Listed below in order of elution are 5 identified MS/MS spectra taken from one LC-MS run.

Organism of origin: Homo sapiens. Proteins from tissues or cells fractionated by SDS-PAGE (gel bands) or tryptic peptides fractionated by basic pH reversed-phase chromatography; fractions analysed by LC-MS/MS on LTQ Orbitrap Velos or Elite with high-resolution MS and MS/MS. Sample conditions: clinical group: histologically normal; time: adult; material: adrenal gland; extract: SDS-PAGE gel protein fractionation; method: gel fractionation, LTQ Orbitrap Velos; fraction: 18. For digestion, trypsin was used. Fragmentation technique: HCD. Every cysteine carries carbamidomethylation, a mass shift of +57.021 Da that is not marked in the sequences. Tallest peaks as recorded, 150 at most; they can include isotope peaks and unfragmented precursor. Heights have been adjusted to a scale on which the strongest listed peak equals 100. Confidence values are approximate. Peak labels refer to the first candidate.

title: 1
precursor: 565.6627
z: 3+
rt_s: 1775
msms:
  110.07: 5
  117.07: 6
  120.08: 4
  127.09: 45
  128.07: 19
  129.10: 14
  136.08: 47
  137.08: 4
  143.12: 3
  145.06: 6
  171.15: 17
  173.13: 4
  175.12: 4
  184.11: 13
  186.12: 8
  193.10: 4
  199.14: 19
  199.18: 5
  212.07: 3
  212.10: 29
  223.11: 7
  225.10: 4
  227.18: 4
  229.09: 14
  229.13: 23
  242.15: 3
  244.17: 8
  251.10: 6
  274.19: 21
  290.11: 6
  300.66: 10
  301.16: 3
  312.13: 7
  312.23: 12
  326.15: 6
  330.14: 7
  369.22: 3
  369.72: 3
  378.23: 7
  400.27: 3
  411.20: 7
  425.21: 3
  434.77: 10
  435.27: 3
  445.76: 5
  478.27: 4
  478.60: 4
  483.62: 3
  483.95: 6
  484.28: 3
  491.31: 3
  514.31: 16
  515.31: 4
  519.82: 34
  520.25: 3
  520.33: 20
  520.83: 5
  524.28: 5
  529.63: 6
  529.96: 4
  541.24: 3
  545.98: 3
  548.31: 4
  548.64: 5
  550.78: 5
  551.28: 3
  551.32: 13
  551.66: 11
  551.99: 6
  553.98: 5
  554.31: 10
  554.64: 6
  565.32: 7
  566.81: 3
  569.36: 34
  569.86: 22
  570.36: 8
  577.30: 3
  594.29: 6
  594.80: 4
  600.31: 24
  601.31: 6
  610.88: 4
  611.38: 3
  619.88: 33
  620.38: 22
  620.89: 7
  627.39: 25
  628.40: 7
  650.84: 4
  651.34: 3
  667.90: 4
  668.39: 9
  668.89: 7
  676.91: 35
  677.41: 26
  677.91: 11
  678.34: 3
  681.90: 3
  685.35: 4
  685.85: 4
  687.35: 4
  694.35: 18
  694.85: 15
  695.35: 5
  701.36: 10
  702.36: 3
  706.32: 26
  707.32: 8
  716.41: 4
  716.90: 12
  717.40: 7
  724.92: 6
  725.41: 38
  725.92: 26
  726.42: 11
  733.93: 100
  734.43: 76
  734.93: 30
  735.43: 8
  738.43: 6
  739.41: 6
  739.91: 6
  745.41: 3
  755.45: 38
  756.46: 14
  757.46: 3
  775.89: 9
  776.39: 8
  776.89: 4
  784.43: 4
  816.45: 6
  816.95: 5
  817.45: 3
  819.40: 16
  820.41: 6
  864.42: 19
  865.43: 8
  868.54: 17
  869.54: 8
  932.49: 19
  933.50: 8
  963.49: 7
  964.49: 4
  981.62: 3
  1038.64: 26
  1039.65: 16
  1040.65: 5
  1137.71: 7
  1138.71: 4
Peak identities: 733.93: y13++ | 734.43: y13++ M+1 | 755.45: y6 | 725.41: y13-NH3++ | 676.91: y12++ | 569.36: y10++ | 519.82: y9++ | 619.88: y11++ | 734.93: y13++ M+2 | 212.10: b2-NH3 | 1038.64: y9 | 677.41: y12++ M+1 | 725.92: y13-NH3++ M+1 | 627.39: y5 | 229.13: b2 | 620.38: y11++ M+1 | 569.86: y10++ M+1 | 520.33: y9++ M+1 | 868.54: y7 | 514.31: y4 | 1039.65: y9 M+1 | 129.10: y1-H2O | 756.46: y6 M+1 | 229.09: internal NN | 726.42: y13-NH3++ M+2 | 677.91: y12++ M+2 | 434.77: y7++ | 668.39: y12-NH3++ | 244.17: y2 | 869.54: y7 M+1 | 735.43: y13++ M+3 | 570.36: y10++ M+2 | 628.40: y5 M+1 | 378.23: y6++ | 312.13: internal NNT-H2O | 330.14: internal NNT | 1137.71: y10 | 668.89: y12-NH3++ M+1 | 620.89: y11++ M+2 | 326.15: b3-NH3 | 724.92: y13-H2O++ | 738.43: y6-NH3 | 520.83: y9++ M+2 | 1040.65: y9 M+2 | 199.18: internal LI-CO | 610.88: y11-H2O++ | 1138.71: y10 M+1 | 515.31: y4 M+1 | 667.90: y12-H2O++ | 227.18: internal LI | 611.38: y11-H2O++ M+1 | 400.27: y3 | 981.62: y8 | 369.72: y6-NH3++ | 435.27: y7++ M+1 | 242.15: internal IQ | 491.31: y8++ | 757.46: y6 M+2 | 541.24: b5-NH3
Likeliest peptide: [Carbamyl]-GKNNTVGLIQLNRPK
Match confidence: 95%
Alternative assignments: none
Calculated mass: 1693.9588 Da
Species: Homo sapiens
Measured neutral mass: 1693.966 Da

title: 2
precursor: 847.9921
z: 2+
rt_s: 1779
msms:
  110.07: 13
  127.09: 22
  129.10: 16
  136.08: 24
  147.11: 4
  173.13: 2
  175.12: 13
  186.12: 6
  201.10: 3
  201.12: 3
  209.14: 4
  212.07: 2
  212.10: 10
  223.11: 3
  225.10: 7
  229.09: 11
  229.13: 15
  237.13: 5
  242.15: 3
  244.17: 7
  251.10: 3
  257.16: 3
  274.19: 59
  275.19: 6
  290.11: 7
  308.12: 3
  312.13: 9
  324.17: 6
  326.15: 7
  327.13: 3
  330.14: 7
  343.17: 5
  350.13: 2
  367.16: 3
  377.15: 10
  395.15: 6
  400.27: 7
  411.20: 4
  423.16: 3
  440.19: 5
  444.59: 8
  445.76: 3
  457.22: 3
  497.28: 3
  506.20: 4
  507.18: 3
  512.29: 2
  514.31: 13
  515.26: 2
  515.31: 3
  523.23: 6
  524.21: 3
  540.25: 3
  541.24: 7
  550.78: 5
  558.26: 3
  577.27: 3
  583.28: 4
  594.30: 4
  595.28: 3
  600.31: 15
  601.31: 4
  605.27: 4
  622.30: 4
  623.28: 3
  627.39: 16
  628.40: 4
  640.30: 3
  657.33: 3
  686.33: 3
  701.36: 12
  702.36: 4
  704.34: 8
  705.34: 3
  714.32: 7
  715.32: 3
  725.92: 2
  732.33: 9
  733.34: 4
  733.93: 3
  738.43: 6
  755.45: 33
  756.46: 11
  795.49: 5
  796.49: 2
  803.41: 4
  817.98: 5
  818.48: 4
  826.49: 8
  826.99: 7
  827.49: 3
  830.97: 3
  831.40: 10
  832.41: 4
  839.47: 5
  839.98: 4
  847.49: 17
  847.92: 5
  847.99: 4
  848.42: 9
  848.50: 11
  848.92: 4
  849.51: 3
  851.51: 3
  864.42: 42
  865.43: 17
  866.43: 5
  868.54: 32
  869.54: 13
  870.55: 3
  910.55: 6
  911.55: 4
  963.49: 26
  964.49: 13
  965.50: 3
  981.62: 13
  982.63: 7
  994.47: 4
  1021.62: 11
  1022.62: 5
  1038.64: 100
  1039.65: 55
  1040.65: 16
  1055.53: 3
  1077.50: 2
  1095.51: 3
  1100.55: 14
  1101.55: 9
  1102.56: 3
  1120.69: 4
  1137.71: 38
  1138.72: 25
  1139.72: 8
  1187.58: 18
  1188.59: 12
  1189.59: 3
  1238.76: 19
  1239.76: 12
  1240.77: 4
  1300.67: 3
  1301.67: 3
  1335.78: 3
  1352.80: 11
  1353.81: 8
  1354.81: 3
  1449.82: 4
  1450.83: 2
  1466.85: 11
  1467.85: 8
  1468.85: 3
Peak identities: 1038.64: y9 | 1039.65: y9 M+1 | 1137.71: y10 | 755.45: y6 | 868.54: y7 | 1138.72: y10 M+1 | 1238.76: y11 | 129.10: y1-H2O | 627.39: y5 | 1040.65: y9 M+2 | 229.13: b2 | 981.62: y8 | 514.31: y4 | 869.54: y7 M+1 | 1239.76: y11 M+1 | 229.09: internal NN | 756.46: y6 M+1 | 1466.85: y13 | 1352.80: y12 | 1021.62: y9-NH3 | 212.10: b2-NH3 | 312.13: internal NNT-H2O | 1467.85: y13 M+1 | 1353.81: y12 M+1 | 1139.72: y10 M+2 | 330.14: internal NNT | 244.17: y2 | 326.15: b3-NH3 | 541.24: b5-NH3 | 400.27: y3 | 982.63: y8 M+1 | 738.43: y6-NH3 | 1022.62: y9-NH3 M+1 | 343.17: b3 | 440.19: b4-NH3 | 839.47: prec-NH3++ | 628.40: y5 M+1 | 1240.77: y11 M+2 | 847.99: prec++ | 1449.82: y13-NH3 | 1120.69: y10-NH3 | 147.11: y1 | 839.98: prec-NH3++ M+1 | 733.93: y13++ | 1354.81: y12 M+2 | 870.55: y7 M+2 | 1335.78: y12-NH3 | 1468.85: y13 M+2 | 851.51: y7-NH3 | 201.12: internal TV | 497.28: y4-NH3 | 657.33: b6 | 540.25: b5-H2O | 558.26: b5 | 242.15: internal IQ | 640.30: b6-NH3 | 515.31: y4 M+1 | 201.10: internal NN-CO | 457.22: b4 | 512.29: internal QLNR | 1450.83: y13-NH3 M+1 | 173.13: internal TV-CO
Likeliest peptide: [Carbamyl]-GKNNTVGLIQLNRPK
Match confidence: 98%
Alternative assignments: none
Calculated mass: 1693.9588 Da
Species: Homo sapiens
Measured neutral mass: 1693.970 Da

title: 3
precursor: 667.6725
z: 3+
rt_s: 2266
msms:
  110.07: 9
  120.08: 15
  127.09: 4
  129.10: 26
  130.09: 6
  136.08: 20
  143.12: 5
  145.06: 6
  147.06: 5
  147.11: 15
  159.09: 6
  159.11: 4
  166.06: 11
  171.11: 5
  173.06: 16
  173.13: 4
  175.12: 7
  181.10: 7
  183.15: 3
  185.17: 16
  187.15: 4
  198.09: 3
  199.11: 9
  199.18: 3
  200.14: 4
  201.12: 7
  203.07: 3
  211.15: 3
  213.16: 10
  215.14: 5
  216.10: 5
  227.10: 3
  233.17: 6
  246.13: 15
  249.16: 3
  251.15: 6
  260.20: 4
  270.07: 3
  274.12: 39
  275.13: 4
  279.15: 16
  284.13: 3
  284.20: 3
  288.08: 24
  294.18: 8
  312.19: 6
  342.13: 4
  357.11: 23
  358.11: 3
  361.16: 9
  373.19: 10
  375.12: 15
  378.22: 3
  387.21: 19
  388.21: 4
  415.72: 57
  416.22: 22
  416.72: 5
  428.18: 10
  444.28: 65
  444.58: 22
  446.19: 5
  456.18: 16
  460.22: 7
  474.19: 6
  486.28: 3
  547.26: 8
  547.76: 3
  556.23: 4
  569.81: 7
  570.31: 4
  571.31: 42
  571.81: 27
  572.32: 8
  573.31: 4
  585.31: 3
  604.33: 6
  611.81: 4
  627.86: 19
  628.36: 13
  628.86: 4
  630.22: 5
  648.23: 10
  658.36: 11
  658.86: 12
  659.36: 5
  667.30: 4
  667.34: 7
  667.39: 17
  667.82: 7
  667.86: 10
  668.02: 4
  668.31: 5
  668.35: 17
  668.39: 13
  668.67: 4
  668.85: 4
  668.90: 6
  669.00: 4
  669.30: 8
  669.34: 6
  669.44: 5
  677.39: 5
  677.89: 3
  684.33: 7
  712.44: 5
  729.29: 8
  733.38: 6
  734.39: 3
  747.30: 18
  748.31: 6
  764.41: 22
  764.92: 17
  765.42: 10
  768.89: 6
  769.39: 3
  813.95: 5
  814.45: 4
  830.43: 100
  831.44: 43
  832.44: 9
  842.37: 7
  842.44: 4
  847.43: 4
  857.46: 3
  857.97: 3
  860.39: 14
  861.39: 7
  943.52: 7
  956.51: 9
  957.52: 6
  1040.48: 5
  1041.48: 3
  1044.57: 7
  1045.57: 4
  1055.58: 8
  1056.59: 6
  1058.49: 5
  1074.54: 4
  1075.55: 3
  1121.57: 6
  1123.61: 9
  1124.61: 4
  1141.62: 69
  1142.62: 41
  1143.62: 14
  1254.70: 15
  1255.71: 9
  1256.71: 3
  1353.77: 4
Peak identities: 830.43: y7 | 1141.62: y10 | 415.72: y7++ | 831.44: y7 M+1 | 571.31: y10++ | 1142.62: y10 M+1 | 571.81: y10++ M+1 | 129.10: y1-H2O | 416.22: y7++ M+1 | 627.86: y11++ | 747.30: b7 | 147.11: y1 | 1254.70: y11 | 1143.62: y10 M+2 | 860.39: b8 | 628.36: y11++ M+1 | 648.23: b6 | 1123.61: y10-H2O | 832.44: y7 M+2 | 1255.71: y11 M+1 | 729.29: b7-H2O | 294.18: internal LPT-H2O | 572.32: y10++ M+2 | 861.39: b8 M+1 | 943.52: y8 | 842.37: b8-H2O | 1044.57: y9 | 684.33: internal PEEEAK | 733.38: y6 | 130.09: y1-NH3 | 312.19: internal LPT | 604.33: y5 | 748.31: b7 M+1 | 630.22: b6-H2O | 1040.48: b10-H2O | 416.72: y7++ M+2 | 1058.49: b10 | 677.39: y12++ | 1045.57: y9 M+1 | 628.86: y11++ M+2 | 1124.61: y10-H2O M+1 | 556.23: internal PEEEA | 1353.77: y12 | 734.39: y6 M+1 | 1256.71: y11 M+2 | 1041.48: b10-H2O M+1 | 677.89: y12++ M+1
Likeliest peptide: [Carbamyl]-DGDSVMVLPTIPEEEAKK
Match confidence: 90%
Alternative assignments: none
Calculated mass: 1999.9772 Da
Species: Homo sapiens
Measured neutral mass: 1999.996 Da

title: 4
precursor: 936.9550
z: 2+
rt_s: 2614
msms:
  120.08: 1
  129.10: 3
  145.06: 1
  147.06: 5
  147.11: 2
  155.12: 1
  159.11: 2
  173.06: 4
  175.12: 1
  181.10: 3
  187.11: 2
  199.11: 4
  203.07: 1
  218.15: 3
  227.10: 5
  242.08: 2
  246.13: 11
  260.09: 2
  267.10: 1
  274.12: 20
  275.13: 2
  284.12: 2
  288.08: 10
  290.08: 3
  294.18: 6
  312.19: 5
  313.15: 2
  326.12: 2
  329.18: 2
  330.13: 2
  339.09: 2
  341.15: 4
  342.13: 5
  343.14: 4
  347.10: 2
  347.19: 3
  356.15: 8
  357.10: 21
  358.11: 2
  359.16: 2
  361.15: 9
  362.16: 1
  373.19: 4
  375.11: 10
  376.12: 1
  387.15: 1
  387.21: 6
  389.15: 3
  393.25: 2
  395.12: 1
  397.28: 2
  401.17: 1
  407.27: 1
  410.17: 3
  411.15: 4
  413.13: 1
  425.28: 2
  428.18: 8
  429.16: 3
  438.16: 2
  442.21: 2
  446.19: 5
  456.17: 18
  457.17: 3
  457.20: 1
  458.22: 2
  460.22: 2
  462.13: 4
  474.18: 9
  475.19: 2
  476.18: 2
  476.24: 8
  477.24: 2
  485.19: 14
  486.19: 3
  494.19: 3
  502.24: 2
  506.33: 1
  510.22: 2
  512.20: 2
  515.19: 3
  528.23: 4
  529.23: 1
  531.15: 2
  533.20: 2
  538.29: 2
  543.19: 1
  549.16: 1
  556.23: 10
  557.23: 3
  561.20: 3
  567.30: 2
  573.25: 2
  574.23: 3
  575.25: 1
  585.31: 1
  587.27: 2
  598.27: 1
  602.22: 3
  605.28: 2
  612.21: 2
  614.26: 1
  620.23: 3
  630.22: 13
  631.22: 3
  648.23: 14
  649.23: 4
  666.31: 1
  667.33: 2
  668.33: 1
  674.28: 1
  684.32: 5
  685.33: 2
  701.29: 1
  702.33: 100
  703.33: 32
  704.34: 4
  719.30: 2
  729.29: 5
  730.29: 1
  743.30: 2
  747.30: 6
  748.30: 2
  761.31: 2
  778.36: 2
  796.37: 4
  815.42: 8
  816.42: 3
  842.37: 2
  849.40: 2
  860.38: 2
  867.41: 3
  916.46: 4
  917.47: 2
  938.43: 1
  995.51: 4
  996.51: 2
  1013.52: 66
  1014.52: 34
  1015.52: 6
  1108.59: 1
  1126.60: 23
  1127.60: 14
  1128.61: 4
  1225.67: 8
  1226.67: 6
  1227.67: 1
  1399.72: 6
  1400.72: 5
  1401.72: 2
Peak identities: 702.33: y6 | 1013.52: y9 | 1014.52: y9 M+1 | 703.33: y6 M+1 | 1126.60: y10 | 1127.60: y10 M+1 | 648.23: b6 | 485.19: internal PEEE | 630.22: b6-H2O | 556.23: internal PEEEA | 476.24: y4 | 815.42: y7 | 356.15: internal PEE | 1225.67: y11 | 294.18: internal LPT-H2O | 1015.52: y9 M+2 | 1226.67: y11 M+1 | 747.30: b7 | 312.19: internal LPT | 684.32: y6-H2O | 729.29: b7-H2O | 227.10: internal PE | 173.06: internal GD | 199.11: internal PT | 704.34: y6 M+2 | 995.51: y9-H2O | 649.23: b6 M+1 | 1128.61: y10 M+2 | 916.46: y8 | 181.10: internal PT-H2O | 816.42: y7 M+1 | 218.15: y2 | 129.10: y1-H2O | 347.19: y3 | 620.23: a6 | 631.22: b6-H2O M+1 | 557.23: internal PEEEA M+1 | 486.19: internal PEEE M+1 | 667.33: internal PTIPEE | 329.18: y3-H2O | 147.11: y1 | 458.22: y4-H2O | 719.30: a7 | 748.30: b7 M+1 | 260.09: internal GDS | 359.16: internal GDSV | 605.28: y5 | 917.47: y8 M+1 | 860.38: b8 | 996.51: y9-H2O M+1 | 330.13: internal EEA | 159.11: internal SV-CO | 242.08: internal GDS-H2O | 685.33: y6-H2O M+1 | 477.24: y4 M+1 | 187.11: internal SV | 842.37: b8-H2O | 538.29: internal PTIPE | 587.27: y5-H2O | 425.28: internal LPTI | 203.07: internal DS | 1108.59: y10-H2O | 730.29: b7-H2O M+1 | 1227.67: y11 M+2 | 668.33: internal PTIPEE M+1 | 145.06: internal GD-CO
Likeliest peptide: [Carbamyl]-DGDSVMVLPTIPEEEAK
Match confidence: 95%
Alternative assignments: none
Calculated mass: 1871.8823 Da
Species: Homo sapiens
Measured neutral mass: 1871.895 Da

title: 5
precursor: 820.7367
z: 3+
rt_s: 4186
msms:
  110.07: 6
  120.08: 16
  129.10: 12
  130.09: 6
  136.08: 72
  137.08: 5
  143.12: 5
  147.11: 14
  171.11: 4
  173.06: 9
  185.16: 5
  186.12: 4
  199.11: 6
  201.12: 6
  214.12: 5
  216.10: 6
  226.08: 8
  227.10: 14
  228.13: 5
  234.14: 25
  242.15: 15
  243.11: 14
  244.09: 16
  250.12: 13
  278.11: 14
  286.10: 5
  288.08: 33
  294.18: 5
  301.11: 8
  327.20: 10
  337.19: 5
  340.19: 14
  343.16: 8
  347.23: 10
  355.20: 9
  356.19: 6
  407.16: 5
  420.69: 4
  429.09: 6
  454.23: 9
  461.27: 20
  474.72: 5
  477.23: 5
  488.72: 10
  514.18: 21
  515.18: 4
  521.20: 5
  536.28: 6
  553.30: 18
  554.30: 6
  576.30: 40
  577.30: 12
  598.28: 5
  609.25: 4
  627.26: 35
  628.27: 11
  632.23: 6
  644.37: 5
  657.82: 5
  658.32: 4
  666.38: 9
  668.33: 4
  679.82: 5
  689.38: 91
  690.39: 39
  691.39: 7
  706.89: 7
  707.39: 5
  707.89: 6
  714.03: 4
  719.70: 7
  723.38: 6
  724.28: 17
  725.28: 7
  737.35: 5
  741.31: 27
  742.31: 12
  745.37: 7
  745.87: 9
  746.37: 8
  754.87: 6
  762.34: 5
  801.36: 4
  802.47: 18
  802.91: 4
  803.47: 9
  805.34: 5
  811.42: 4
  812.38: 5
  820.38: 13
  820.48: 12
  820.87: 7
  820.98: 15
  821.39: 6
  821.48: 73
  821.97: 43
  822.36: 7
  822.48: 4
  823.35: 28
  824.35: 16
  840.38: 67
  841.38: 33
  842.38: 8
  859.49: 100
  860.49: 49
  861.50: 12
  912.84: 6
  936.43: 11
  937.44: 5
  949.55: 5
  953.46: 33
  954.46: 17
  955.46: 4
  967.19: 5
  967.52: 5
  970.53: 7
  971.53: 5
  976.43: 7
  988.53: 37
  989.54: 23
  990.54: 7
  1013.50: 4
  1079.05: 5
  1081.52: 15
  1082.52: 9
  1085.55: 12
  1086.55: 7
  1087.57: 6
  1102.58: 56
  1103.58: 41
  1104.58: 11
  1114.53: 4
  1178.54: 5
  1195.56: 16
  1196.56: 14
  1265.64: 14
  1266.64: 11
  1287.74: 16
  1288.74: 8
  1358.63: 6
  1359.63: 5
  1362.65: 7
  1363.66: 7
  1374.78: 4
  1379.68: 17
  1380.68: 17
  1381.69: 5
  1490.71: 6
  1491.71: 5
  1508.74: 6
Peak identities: 859.49: y8 | 689.38: y6 | 136.08: immonium Y | 840.38: b8 | 1102.58: y10 | 860.49: y8 M+1 | 1103.58: y10 M+1 | 576.30: y5 | 690.39: y6 M+1 | 988.53: y9 | 627.26: b6 | 288.08: b3 | 841.38: b8 M+1 | 953.46: b9 | 823.35: b8-NH3 | 741.31: b7 | 234.14: y2 | 989.54: y9 M+1 | 514.18: b5 | 461.27: y4 | 553.30: internal PELNV | 802.47: y7 | 954.46: b9 M+1 | 1380.68: y12 M+1 | 1379.68: y12 | 724.28: b7-NH3 | 1195.56: b11 | 244.09: internal NE | 824.35: b8-NH3 M+1 | 1081.52: b10 | 242.15: internal IQ | 278.11: internal NY | 1265.64: y11 | 243.11: internal QN | 147.11: y1 | 340.19: internal PEL | 227.10: internal PE | 1196.56: b11 M+1 | 250.12: internal NY-CO | 129.10: y1-H2O | 577.30: y5 M+1 | 1085.55: y10-NH3 | 861.50: y8 M+2 | 742.31: b7 M+1 | 628.27: b6 M+1 | 936.43: b9-NH3 | 1104.58: y10 M+2 | 1266.64: y11 M+1 | 347.23: y3 | 327.20: internal LNV | 745.87: y13-NH3++ | 173.06: b2 | 454.23: internal PELN | 1082.52: b10 M+1 | 803.47: y7 M+1 | 666.38: internal PELNVI | 226.08: internal NE-H2O | 343.16: internal IDN | 746.37: y13-NH3++ M+1 | 842.38: b8 M+2 | 301.11: internal NEG | 725.28: b7-NH3 M+1 | 990.54: y9 M+2 | 1086.55: y10-NH3 M+1 | 745.37: y13-H2O++ | 822.36: b8-H2O | 1363.66: y12-NH3 M+1 | 970.53: y9-H2O | 1362.65: y12-NH3 | 691.39: y6 M+2 | 356.19: internal IQN | 554.30: internal PELNV M+1 | 199.11: internal PE-CO | 201.12: internal LS | 1490.71: y13-NH3 | 216.10: internal NE-CO | 130.09: y1-NH3 | 1358.63: b12 | 1359.63: b12 M+1 | 937.44: b9-NH3 M+1 | 1491.71: y13-NH3 M+1 | 214.12: internal NV | 1381.69: y12 M+2 | 137.08: immonium Y M+1 | 228.13: internal LN | 1178.54: b11-NH3 | 143.12: internal GI-CO | 407.16: internal YNE | 971.53: y9-H2O M+1 | 521.20: internal NYNE | 812.38: a8 | 186.12: internal NV-CO | 955.46: b9 M+2 | 171.11: internal GI | 515.18: b5 M+1 | 609.25: b6-H2O
Likeliest peptide: N[Deamidated]GDPELNVIQNYNEGIIDNLSK
Match confidence: 99%
Alternative assignments: none
Calculated mass: 2459.1816 Da
Species: Homo sapiens
Measured neutral mass: 2459.188 Da